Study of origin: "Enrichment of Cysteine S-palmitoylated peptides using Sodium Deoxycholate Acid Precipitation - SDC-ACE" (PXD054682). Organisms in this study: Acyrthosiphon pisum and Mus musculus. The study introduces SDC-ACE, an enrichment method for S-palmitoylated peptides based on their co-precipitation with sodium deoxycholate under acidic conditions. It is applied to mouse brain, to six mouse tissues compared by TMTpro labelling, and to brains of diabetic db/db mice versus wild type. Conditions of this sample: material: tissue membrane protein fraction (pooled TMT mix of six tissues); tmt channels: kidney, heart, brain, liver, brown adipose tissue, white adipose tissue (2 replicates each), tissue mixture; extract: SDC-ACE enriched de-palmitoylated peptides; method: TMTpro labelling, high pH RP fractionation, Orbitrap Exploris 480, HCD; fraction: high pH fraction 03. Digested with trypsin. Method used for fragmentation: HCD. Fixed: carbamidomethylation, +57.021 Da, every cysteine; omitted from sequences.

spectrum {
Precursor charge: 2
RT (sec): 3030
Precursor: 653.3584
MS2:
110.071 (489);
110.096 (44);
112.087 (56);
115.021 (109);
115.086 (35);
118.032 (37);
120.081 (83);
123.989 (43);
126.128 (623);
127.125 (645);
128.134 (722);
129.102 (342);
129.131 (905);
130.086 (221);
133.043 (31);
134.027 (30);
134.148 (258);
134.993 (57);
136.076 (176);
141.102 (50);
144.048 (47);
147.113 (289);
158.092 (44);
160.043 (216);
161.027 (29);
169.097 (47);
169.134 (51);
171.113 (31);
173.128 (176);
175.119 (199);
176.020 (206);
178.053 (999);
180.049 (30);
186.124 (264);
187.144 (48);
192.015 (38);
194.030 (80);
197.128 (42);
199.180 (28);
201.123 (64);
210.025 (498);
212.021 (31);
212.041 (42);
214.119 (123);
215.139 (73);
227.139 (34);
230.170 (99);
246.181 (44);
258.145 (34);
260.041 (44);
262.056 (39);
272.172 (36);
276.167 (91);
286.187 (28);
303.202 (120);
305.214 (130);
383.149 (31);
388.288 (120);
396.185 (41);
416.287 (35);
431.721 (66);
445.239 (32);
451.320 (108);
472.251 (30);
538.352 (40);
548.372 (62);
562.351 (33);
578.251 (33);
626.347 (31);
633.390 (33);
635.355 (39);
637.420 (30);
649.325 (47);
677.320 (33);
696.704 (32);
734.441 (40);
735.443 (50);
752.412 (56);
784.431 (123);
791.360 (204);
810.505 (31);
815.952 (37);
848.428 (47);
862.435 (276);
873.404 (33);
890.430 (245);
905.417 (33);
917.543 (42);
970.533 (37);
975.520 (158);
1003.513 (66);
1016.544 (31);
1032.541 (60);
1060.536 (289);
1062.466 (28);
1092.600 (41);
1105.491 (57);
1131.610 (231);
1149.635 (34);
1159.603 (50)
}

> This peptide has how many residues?
The peptide has 11 residues.

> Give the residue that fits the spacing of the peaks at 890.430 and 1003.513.
Observed difference: 113.083. Matching residue: leucine or isoleucine (L/I). Residue mass: 113.084.

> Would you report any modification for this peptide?
No.

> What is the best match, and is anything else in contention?
NVFRCNVIGVK (almost certain)

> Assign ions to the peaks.
147.113: y(1); 246.181: y(2); 303.202: y(3); 416.287: y(4); 1092.600: y(9); 214.119: b(2); 677.320: b(5); 791.360: b(6); 396.185: b(6)²⁺; 890.430: b(7); 1003.513: b(8); 1060.536: b(9); 1159.603: b(10); 129.102: y(1)-H2O; 130.086: y(1)-NH3; 873.404: b(7)-NH3; 186.124: a(2); 649.325: a(5); 862.435: a(7); 975.520: a(8); 1032.541: a(9); 1131.610: a(10); 112.087: imm. R-NH3; 120.081: imm. F; 133.043: imm. C(cam)

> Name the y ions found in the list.
y1, y2, y3, y4 and y9.

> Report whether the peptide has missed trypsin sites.
Yes; the enzyme missed 1, after R4.

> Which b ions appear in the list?
b2, b5, b6, b7, b8, b9 and b10.